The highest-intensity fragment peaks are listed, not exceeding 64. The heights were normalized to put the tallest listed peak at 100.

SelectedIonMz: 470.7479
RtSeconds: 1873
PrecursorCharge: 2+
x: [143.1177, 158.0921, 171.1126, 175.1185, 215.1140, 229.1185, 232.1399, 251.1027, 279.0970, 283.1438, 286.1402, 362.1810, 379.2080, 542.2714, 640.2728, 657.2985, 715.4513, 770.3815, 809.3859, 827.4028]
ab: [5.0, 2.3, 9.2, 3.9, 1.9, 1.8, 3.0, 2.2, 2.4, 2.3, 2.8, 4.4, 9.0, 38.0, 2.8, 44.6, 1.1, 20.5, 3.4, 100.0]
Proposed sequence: IGLDYFGR [99%]
Mass error: -0.2 ppm
Observed mass: 939.481 Da
Peptide ends: one end was not made by the enzyme
Residues the ladder does not order: none
Interpreted peaks:
143.1177 → a2
158.0921 → y1-17
171.1126 → b2
175.1185 → y1
215.1140 → y2-17
229.1185 → internal LD
232.1399 → y2
251.1027 → internal DY-28
279.0970 → internal DY
286.1402 → internal GLD
362.1810 → y3-17
379.2080 → y3
542.2714 → y4
640.2728 → y5-17
657.2985 → y5
770.3815 → y6
809.3859 → y7-18
827.4028 → y7

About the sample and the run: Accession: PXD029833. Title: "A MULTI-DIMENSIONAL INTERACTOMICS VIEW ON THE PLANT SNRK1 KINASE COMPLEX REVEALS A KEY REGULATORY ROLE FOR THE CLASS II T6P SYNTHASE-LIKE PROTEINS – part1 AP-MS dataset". The biological source of the sample is Arabidopsis thaliana. The proteins had been digested by trypsin.